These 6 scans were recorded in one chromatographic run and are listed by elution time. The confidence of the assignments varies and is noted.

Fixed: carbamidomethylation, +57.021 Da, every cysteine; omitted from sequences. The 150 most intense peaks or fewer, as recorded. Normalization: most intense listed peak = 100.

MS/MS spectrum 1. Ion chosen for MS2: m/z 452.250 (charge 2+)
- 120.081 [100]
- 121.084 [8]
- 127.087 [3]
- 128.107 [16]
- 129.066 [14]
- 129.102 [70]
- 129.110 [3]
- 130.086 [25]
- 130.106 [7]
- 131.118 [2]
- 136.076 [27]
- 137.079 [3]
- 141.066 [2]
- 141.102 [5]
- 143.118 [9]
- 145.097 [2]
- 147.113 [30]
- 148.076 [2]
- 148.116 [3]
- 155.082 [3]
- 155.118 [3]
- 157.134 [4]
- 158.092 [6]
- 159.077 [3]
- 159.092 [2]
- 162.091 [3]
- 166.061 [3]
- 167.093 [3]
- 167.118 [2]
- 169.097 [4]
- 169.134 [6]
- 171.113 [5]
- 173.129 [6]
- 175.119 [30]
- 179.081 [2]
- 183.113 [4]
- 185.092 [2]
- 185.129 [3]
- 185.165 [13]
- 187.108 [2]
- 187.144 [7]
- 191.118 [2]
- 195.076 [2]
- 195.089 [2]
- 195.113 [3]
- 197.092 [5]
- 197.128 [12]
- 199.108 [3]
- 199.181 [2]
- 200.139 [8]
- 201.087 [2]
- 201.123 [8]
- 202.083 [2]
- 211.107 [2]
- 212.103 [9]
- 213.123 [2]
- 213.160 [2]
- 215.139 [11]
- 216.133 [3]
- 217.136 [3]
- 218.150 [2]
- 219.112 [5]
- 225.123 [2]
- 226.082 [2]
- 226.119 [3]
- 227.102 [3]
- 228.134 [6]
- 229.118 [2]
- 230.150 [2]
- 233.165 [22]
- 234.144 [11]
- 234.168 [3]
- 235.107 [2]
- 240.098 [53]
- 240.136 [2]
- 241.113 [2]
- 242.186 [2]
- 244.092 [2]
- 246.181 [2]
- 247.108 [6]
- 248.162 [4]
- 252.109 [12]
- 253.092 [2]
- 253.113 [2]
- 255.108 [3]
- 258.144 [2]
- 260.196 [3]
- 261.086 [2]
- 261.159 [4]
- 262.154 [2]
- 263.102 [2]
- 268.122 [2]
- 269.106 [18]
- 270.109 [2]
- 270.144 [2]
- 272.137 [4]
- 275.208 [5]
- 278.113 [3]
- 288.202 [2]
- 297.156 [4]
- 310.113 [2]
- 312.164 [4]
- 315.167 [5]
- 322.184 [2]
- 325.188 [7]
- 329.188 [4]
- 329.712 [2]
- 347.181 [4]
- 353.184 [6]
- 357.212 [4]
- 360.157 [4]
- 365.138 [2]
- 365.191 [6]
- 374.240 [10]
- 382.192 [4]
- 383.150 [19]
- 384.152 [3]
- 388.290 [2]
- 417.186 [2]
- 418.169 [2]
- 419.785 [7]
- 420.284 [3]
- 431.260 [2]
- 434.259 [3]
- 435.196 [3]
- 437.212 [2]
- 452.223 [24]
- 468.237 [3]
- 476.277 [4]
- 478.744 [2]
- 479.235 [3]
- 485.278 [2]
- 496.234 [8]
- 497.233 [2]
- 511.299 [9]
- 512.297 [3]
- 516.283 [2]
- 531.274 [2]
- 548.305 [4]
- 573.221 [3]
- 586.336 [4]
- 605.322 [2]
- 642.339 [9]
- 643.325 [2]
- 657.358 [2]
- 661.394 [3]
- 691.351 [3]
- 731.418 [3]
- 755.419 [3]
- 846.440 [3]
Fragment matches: 147.113 -> y(1) +K; 260.196 -> y(2) +I; 374.240 -> y(3) +N; 511.299 -> y(4) +H; 642.339 -> y(5) +M; 755.419 -> y(6) +L; 261.159 -> b(2) +FL; 129.102 -> y(1)-H2O; 130.086 -> y(1)-NH3; 242.186 -> y(2)-H2O; 357.212 -> y(3)-NH3; 233.165 -> a(2); 365.191 -> HNI internal; 382.192 -> LMH internal; 383.150 -> MHN internal; 496.234 -> LMHN internal; 120.081 -> immonium F; 121.084 -> immonium F iso1; 130.106 -> y(1)-H2O iso1; 148.116 -> y(1) iso1; 234.168 -> a(2) iso1; 384.152 -> MHN internal iso1; 497.233 -> LMHN internal iso1
Best match: FLMHNIK via the M+1 peak
Match confidence: 95%
Matched intensity: 37%

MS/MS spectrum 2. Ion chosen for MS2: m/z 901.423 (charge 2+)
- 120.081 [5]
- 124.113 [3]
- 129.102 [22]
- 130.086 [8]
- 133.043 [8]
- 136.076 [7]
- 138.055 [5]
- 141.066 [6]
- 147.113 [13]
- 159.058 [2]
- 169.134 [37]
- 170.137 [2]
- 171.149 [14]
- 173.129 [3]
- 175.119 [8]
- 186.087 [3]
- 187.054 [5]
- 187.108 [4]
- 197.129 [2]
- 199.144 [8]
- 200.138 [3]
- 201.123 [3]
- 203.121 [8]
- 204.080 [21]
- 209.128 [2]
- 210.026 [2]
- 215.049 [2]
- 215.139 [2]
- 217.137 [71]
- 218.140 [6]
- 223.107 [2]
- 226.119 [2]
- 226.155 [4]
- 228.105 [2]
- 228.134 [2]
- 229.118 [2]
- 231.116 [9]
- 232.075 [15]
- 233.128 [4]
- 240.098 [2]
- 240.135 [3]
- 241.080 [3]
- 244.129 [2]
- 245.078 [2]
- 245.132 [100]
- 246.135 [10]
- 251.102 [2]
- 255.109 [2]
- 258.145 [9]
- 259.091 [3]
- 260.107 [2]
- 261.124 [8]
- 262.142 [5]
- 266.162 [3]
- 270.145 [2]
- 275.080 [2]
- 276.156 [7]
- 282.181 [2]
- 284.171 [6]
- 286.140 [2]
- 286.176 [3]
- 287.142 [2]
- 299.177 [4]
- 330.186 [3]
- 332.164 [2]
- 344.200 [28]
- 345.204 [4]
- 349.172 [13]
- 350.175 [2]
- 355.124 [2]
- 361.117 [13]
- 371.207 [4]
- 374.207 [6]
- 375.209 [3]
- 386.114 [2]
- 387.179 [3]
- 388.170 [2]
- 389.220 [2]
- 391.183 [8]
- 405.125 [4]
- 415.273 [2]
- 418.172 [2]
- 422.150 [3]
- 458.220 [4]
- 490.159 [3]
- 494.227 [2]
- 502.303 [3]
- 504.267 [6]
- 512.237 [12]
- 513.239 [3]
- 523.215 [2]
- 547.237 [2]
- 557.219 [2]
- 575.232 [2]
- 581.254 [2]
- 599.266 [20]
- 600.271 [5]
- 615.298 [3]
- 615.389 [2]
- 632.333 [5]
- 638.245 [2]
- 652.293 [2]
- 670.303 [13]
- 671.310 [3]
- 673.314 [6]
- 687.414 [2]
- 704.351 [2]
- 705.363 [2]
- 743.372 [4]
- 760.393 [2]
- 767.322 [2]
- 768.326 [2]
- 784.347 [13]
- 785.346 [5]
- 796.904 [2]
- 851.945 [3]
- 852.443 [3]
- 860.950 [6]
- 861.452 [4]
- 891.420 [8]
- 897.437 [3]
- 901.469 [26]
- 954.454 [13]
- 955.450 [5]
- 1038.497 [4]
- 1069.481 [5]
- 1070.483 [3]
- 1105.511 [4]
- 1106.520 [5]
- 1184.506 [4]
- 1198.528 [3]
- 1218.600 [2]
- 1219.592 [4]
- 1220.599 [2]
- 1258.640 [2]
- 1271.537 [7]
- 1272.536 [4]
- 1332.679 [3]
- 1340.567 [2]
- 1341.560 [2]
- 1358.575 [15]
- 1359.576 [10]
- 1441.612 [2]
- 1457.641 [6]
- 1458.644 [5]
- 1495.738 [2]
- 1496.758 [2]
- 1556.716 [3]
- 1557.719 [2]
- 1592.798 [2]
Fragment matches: 147.113 -> y(1) +K; 262.142 -> y(2) +D; 349.172 -> y(3) +S; 512.237 -> y(4) +Y; 599.266 -> y(5) +S; 670.303 -> y(6) +A; 784.347 -> y(7) +N; 897.437 -> y(8) +L; 954.454 -> y(9) +G; 1069.481 -> y(10) +D; 1184.506 -> y(11) +D; 1271.537 -> y(12) +S; 1358.575 -> y(13) +S; 1457.641 -> y(14) +V; 1556.716 -> y(15) +V; 245.132 -> b(2) +IM; 344.200 -> b(3) +V; 129.102 -> y(1)-H2O; 130.086 -> y(1)-NH3; 244.129 -> y(2)-H2O; 494.227 -> y(4)-H2O; 581.254 -> y(5)-H2O; 652.293 -> y(6)-H2O; 767.322 -> y(7)-NH3; 1340.567 -> y(13)-H2O; 217.137 -> a(2); 171.149 -> VV-CO internal; 186.087 -> NA internal; 187.108 -> VS internal; 199.144 -> VV internal; 200.138 -> LN-CO internal; 203.121 -> MV-CO internal; 223.107 -> SY-CO internal; 228.134 -> LN internal; 231.116 -> MV internal; 251.102 -> SY internal; 286.140 -> DGL internal; 286.176 -> VVS internal; 330.186 -> MVV internal; 405.125 -> SSDD internal; 136.076 -> immonium Y; 218.140 -> a(2) iso1; 246.135 -> b(2) iso1; 345.204 -> b(3) iso1; 350.175 -> y(3) iso1; 513.239 -> y(4) iso1; 600.271 -> y(5) iso1; 671.310 -> y(6) iso1; 768.326 -> y(7)-NH3 iso1; 785.346 -> y(7) iso1; 955.450 -> y(9) iso1; 1070.483 -> y(10) iso1; 1272.536 -> y(12) iso1; 1341.560 -> y(13)-H2O iso1; 1359.576 -> y(13) iso1; 1458.644 -> y(14) iso1; 1557.719 -> y(15) iso1
Best match: IMVVSSDDGLNASYSDK via the M+1 peak
Match confidence: 99%
Matched intensity: 57%

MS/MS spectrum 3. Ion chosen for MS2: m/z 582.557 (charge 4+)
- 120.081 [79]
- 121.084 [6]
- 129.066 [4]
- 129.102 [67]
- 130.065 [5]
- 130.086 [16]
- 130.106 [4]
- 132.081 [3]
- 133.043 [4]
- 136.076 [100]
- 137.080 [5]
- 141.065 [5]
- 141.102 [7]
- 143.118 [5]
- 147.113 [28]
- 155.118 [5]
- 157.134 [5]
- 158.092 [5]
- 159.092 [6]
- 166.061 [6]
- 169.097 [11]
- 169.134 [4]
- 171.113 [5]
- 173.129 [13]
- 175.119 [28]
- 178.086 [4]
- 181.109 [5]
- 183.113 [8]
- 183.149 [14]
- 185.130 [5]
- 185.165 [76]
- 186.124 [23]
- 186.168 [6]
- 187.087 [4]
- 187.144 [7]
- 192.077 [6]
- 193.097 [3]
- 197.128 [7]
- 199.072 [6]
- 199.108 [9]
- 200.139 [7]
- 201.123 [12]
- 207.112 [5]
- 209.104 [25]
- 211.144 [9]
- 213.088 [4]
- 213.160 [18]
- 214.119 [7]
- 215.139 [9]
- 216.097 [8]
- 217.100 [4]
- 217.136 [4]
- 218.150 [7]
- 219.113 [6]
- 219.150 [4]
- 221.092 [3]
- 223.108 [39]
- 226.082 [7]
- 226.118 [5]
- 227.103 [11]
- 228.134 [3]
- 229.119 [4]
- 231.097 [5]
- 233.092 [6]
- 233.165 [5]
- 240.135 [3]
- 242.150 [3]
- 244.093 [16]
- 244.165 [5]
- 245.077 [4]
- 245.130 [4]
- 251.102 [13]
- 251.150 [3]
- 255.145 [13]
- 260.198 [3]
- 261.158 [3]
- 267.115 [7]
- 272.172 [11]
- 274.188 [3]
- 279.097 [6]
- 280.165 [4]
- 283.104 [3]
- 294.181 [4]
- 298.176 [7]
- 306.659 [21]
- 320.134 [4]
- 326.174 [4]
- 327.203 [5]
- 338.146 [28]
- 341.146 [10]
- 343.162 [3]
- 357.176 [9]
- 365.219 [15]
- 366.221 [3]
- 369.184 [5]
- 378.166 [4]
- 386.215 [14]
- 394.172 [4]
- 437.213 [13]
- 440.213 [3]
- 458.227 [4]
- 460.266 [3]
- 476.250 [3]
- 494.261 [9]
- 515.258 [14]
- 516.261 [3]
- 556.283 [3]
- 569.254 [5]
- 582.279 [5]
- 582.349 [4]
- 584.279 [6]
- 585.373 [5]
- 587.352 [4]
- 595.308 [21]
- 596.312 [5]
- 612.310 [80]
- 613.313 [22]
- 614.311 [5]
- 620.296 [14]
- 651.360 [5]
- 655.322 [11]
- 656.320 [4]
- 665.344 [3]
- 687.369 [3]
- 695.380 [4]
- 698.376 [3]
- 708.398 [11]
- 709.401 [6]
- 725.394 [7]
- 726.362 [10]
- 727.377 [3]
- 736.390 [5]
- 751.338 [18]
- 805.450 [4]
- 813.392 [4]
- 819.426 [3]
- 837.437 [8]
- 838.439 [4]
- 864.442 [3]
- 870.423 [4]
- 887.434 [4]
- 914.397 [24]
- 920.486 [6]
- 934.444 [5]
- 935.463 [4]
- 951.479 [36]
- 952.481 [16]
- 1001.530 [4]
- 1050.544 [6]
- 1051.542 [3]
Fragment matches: 175.119 -> y(1) +R; 272.172 -> y(2) +P; 386.215 -> y(3) +N; 515.258 -> y(4) +E; 612.310 -> y(5) +P; 306.659 -> y(5)^2; 725.394 -> y(6) +L; 209.104 -> b(2) +AH; 338.146 -> b(3) +E; 437.213 -> b(4) +V; 219.113 -> b(4)^2; 584.279 -> b(5) +F; 655.322 -> b(6) +A; 726.362 -> b(7) +A; 813.392 -> b(8) +S; 158.092 -> y(1)-NH3; 255.145 -> y(2)-NH3; 369.184 -> y(3)-NH3; 1050.544 -> y(20)-NH3^2; 320.134 -> b(3)-H2O; 181.109 -> a(2); 216.097 -> ASG internal; 280.165 -> PLS-H2O internal; 298.176 -> PLS internal; 341.146 -> PEN internal; 120.081 -> immonium F; 121.084 -> immonium F iso1; 516.261 -> y(4) iso1; 613.313 -> y(5) iso1; 614.311 -> y(5) iso2; 656.320 -> b(6) iso1
Best match: AHEVFAASGKPLSSFALPENPR via the M+2 peak
Match confidence: 99%
Matched intensity: 30%

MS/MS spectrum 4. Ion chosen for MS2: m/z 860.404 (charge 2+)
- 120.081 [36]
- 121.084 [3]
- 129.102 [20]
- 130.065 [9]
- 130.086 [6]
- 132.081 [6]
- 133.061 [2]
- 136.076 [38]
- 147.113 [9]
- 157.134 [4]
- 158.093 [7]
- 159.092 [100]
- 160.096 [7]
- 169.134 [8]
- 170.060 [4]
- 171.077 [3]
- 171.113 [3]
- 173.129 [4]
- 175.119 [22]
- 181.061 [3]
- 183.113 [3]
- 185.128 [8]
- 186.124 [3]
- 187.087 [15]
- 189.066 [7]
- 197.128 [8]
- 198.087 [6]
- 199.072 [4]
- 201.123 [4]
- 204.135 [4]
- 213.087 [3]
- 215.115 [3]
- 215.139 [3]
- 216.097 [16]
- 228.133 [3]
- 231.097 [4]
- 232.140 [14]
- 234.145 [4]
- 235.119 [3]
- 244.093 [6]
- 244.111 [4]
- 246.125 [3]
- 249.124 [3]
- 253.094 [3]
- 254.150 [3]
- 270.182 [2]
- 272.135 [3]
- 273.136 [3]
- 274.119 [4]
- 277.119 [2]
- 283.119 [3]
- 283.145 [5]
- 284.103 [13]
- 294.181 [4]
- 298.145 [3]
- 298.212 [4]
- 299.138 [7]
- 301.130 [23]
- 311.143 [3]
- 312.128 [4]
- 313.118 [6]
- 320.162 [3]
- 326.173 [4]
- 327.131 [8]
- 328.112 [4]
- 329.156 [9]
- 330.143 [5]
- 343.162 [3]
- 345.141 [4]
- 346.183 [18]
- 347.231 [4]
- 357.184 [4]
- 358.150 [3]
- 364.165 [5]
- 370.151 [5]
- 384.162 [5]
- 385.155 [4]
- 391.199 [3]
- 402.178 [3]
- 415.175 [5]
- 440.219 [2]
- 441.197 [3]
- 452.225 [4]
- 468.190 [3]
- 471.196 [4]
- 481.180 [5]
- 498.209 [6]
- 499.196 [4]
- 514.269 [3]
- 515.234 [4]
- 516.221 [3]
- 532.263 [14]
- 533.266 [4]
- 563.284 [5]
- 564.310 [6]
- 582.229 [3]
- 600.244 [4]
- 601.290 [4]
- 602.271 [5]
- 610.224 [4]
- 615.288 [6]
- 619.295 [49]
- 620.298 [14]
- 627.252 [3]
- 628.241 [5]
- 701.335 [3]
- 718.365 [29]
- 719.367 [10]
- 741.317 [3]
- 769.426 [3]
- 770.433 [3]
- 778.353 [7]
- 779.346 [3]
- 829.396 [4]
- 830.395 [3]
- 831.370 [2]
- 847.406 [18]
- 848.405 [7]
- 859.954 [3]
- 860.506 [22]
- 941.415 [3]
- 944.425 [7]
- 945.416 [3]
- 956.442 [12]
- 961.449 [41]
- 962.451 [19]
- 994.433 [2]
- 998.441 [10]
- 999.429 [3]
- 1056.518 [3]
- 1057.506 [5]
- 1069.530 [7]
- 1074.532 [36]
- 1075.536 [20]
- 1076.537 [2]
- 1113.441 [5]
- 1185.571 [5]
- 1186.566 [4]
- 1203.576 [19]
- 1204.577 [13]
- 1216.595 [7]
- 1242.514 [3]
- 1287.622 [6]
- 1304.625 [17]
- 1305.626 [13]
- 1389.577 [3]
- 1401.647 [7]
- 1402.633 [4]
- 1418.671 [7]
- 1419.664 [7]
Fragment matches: 175.119 -> y(1) +R; 232.140 -> y(2) +G; 346.183 -> y(3) +N; 532.263 -> y(4) +W; 619.295 -> y(5) +S; 718.365 -> y(6) +V; 847.406 -> y(7) +E; 961.449 -> y(8) +N; 1074.532 -> y(9) +L; 1203.576 -> y(10) +E; 1304.625 -> y(11) +T; 1418.671 -> y(12) +N; 301.130 -> b(3) +GGW; 415.175 -> b(4) +N; 516.221 -> b(5) +T; 158.093 -> y(1)-NH3; 215.115 -> y(2)-NH3; 329.156 -> y(3)-NH3; 515.234 -> y(4)-NH3; 601.290 -> y(5)-H2O; 602.271 -> y(5)-NH3; 701.335 -> y(6)-NH3; 829.396 -> y(7)-H2O; 944.425 -> y(8)-NH3; 1056.518 -> y(9)-H2O; 1057.506 -> y(9)-NH3; 1185.571 -> y(10)-H2O; 1401.647 -> y(12)-NH3; 283.119 -> b(3)-H2O; 498.209 -> b(5)-H2O; 499.196 -> b(5)-NH3; 627.252 -> b(6)-H2O; 628.241 -> b(6)-NH3; 741.317 -> b(7)-NH3; 198.087 -> NT-H2O internal; 213.087 -> TE-H2O internal; 216.097 -> NT internal; 228.133 -> LN internal; 231.097 -> TE internal; 244.093 -> NE internal; 244.111 -> GW internal; 246.125 -> SW-CO internal; 274.119 -> SW internal; 327.131 -> NTE-H2O internal; 343.162 -> NEV internal; 345.141 -> NTE internal; 358.150 -> GWN internal; 402.178 -> WNT internal; 159.092 -> immonium W; 160.096 -> immonium W iso1; 533.266 -> y(4) iso1; 620.298 -> y(5) iso1; 719.367 -> y(6) iso1; 830.395 -> y(7)-H2O iso1; 848.405 -> y(7) iso1; 962.451 -> y(8) iso1; 1075.536 -> y(9) iso1; 1076.537 -> y(9) iso2; 1186.566 -> y(10)-H2O iso1; 1204.577 -> y(10) iso1; 1305.626 -> y(11) iso1; 1419.664 -> y(12) iso1
Best match: GGWNTELNEVSWNGR via the M+1 peak
Match confidence: 90%
Matched intensity: 59%

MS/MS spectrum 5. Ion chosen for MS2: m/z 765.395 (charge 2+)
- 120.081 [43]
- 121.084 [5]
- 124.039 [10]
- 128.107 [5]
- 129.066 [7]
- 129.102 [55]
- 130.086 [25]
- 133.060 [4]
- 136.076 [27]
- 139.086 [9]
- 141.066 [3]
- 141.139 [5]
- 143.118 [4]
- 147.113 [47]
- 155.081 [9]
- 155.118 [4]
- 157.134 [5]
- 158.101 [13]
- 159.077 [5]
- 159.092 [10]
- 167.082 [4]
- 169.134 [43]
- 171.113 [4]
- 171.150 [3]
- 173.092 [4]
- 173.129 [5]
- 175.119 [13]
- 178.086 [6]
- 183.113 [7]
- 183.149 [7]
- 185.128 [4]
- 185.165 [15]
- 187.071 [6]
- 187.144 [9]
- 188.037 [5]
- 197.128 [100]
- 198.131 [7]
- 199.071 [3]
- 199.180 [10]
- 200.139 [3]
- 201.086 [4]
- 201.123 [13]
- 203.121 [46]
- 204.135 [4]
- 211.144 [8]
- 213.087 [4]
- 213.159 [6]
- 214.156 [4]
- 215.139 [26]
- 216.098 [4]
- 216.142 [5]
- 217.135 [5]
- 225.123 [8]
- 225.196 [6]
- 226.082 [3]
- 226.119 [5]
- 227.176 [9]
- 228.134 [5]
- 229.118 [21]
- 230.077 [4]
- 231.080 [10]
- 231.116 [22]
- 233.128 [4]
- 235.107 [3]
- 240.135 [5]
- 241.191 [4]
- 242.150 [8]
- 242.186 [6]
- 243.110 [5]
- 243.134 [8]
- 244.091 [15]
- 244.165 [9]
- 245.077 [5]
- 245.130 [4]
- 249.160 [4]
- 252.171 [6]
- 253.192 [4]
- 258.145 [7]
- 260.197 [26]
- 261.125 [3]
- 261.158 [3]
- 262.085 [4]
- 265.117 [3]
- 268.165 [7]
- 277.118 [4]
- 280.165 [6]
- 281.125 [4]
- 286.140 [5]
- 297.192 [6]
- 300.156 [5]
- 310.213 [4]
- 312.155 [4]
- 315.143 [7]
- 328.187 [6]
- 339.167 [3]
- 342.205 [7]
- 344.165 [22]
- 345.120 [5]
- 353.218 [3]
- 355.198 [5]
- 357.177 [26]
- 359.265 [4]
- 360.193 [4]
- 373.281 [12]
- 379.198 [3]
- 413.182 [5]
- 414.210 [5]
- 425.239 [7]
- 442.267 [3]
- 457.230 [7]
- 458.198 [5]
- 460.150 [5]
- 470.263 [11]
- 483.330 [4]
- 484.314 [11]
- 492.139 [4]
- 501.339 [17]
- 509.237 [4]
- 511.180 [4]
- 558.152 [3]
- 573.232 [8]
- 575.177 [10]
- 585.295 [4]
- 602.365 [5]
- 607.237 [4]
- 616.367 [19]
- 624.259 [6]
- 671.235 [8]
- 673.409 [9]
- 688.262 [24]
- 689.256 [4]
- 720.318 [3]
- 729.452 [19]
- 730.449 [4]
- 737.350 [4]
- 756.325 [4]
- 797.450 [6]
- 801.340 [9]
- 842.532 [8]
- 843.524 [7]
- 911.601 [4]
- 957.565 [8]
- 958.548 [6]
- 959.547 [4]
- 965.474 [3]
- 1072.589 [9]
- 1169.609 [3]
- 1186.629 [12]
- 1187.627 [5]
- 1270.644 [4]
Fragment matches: 147.113 -> y(1) +K; 260.197 -> y(2) +L; 373.281 -> y(3) +L; 501.339 -> y(4) +Q; 616.367 -> y(5) +D; 729.452 -> y(6) +L; 842.532 -> y(7) +I; 957.565 -> y(8) +D; 1072.589 -> y(9) +D; 1186.629 -> y(10) +N; 197.128 -> b(2) +[Delta:H(2)C(2)]-IG; 344.165 -> b(3) +M[Oxidation]; 573.232 -> b(5) +ND; 688.262 -> b(6) +D; 801.340 -> b(7) +I; 129.102 -> y(1)-H2O; 130.086 -> y(1)-NH3; 242.186 -> y(2)-H2O; 483.330 -> y(4)-H2O; 484.314 -> y(4)-NH3; 1169.609 -> y(10)-NH3; 280.165 -> b(3)-CH4SO; 509.237 -> b(5)-CH4SO; 624.259 -> b(6)-CH4SO; 671.235 -> b(6)-NH3; 737.350 -> b(7)-CH4SO; 169.134 -> a(2); 342.205 -> DIL internal; 357.177 -> LDQ internal; 457.230 -> DDIL internal; 470.263 -> ILDQ internal; 492.139 -> M[Oxidation]NDD internal; 198.131 -> b(2) iso1; 730.449 -> y(6) iso1; 1187.627 -> y(10) iso1
Best match: [Delta:H(2)C(2)]-IGM[Oxidation]NDDILDQLLK
Match confidence: 90%
Matched intensity: 42%

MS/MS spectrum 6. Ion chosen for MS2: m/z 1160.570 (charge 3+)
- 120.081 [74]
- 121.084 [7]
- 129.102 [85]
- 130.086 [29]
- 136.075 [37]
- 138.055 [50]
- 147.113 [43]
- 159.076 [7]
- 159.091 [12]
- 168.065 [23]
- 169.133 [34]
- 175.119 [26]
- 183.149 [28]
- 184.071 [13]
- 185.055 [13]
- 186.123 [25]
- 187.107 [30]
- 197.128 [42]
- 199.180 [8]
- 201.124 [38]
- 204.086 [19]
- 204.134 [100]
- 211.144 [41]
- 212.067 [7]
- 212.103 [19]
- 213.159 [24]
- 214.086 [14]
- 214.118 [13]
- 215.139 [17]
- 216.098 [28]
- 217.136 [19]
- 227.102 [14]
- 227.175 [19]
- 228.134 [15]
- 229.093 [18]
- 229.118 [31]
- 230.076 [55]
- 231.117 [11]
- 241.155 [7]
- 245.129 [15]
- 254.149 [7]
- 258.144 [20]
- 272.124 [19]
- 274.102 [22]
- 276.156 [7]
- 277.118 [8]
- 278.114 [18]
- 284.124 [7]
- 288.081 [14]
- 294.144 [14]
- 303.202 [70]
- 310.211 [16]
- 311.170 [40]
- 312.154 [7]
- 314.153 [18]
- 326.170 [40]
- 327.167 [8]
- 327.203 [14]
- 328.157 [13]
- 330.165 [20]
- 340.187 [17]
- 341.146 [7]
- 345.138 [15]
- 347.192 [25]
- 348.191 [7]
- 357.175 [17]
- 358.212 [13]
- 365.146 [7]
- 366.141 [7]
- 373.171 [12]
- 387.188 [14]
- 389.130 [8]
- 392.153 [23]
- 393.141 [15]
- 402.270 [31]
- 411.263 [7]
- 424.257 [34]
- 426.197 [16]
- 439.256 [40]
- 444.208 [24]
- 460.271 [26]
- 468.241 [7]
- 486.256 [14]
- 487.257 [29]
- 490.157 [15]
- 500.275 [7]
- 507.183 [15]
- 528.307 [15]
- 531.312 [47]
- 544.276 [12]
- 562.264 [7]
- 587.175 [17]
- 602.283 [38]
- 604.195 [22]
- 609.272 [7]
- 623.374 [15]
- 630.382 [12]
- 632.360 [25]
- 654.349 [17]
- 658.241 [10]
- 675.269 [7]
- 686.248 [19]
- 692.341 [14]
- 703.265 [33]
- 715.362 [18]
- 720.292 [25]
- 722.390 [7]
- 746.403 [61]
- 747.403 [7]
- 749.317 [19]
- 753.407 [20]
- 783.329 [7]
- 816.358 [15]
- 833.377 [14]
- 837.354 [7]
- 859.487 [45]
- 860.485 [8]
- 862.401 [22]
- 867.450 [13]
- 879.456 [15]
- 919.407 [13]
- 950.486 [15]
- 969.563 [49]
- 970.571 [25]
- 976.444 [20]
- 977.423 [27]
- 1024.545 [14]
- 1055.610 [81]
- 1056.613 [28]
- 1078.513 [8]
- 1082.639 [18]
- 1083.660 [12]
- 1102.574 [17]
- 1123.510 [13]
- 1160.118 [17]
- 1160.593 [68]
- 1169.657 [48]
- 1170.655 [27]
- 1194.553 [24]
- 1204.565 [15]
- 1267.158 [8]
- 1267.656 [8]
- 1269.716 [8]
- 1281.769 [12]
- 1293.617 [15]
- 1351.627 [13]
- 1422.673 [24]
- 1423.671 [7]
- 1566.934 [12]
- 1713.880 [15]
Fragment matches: 147.113 -> y(1) +K; 204.134 -> y(2) +G; 303.202 -> y(3) +V; 402.270 -> y(4) +V; 531.312 -> y(5) +E; 632.360 -> y(6) +T; 746.403 -> y(7) +N; 859.487 -> y(8) +I; 1055.610 -> y(10) +PV; 528.307 -> y(10)^2; 1169.657 -> y(11) +N; 1713.880 -> y(17); 229.118 -> b(2) +DL; 326.170 -> b(3) +P; 439.256 -> b(4) +L; 715.362 -> b(6) +FE; 977.423 -> b(8) +DM[Oxidation]; 1204.565 -> b(11) +IGG; 1351.627 -> b(12) +F; 1422.673 -> b(13) +A; 129.102 -> y(1)-H2O; 130.086 -> y(1)-NH3; 186.123 -> y(2)-H2O; 187.107 -> y(2)-NH3; 201.124 -> a(2); 228.134 -> IGG internal; 272.124 -> DGV internal; 274.102 -> SAD internal; 288.081 -> DDG internal; 310.211 -> PVI internal; 311.170 -> VNP internal; 312.154 -> TEV-H2O internal; 327.203 -> VIN internal; 330.165 -> TEV internal; 345.138 -> NTE internal; 358.212 -> PLF internal; 387.188 -> LSAD internal; 389.130 -> SADD internal; 424.257 -> NPVI internal; 444.208 -> NTEV internal; 487.257 -> PLFE internal; 602.283 -> PLFED internal; 654.349 -> PVINTE internal; 749.317 -> PLFEDM[Oxidation] internal; 120.081 -> immonium F; 121.084 -> immonium F iso1; 747.403 -> y(7) iso1; 860.485 -> y(8) iso1; 1056.613 -> y(10) iso1; 1170.655 -> y(11) iso1; 1423.671 -> b(13) iso1
Best match: DLPLFEDM[Oxidation]IGGFAVMLSADDGVNPVINTEVVGK via the M+1 peak
Match confidence: 80%
Not ruled out: DLPLFEDM[Oxidation]IGGFAVMLSADDGVN[Deamidated]PVINTEVVGK (confidence 5%)

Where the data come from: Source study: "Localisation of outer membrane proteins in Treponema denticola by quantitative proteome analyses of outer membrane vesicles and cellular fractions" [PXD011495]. Taxonomy: Treponema denticola ATCC 35405. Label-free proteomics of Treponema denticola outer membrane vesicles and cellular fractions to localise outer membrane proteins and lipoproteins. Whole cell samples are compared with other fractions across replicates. Recorded for this sample: strain: ATCC 35405. The peptides come from proteins digested with trypsin. Run on Q Exactive.